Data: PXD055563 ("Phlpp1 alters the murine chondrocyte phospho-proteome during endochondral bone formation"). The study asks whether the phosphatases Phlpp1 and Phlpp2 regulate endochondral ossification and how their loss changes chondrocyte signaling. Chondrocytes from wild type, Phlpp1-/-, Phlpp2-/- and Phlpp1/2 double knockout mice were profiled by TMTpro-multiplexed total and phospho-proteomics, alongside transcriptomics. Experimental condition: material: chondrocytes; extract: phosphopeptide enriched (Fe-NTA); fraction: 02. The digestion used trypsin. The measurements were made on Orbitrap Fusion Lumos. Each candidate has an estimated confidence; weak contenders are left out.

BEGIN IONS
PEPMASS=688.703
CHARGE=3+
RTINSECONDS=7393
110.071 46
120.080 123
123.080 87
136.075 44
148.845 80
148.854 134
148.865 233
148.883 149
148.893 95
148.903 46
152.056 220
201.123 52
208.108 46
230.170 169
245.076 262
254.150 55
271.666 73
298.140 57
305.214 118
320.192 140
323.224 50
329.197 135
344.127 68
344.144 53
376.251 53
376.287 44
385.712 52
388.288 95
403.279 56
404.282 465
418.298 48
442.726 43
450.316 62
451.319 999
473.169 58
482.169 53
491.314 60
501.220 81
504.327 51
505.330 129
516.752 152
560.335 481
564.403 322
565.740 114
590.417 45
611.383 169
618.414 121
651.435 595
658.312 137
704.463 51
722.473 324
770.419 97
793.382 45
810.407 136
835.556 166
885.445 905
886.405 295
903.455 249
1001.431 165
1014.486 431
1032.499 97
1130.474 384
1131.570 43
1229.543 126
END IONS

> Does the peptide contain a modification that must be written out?
Yes. Modification entry: a TMTpro tag on the N-terminus, phosphorylation on S3 and a TMTpro tag on K13.

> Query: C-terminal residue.
K, that is, lysine.

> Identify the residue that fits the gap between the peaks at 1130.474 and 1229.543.
Difference 99.069, in line with valine (V) (residue mass 99.068).

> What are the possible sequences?
[TMTpro]-VSS[Phospho]PMDEVLASLK[TMTpro] 99%

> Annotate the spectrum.
451.319 y(1), 651.435 y(3), 560.335 b(3)-H3PO4, 404.282 b(1), 1130.474 b(7), 722.473 y(4), 564.403 y(2), 886.405 b(5), 245.076 internal DE, 903.455 b(6)-H3PO4, 835.556 y(5), 1001.431 b(6), 658.312 b(3), 1229.543 b(8), 305.214 whole tag, 1032.499 b(7)-H3PO4, 344.127 internal PMD, 491.314 b(2), 473.169 internal PMDE, 344.144 internal DEV, 201.123 internal SL, 704.463 y(4)-H2O, 376.287 a(1), 1131.570 b(8)-H3PO4

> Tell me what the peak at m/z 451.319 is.
m/z 451.319 corresponds to y(1), i.e. the last residue (K), charge 1+.

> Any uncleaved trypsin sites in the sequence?
None present.

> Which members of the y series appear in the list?
y1, y2, y3, y4 and y5.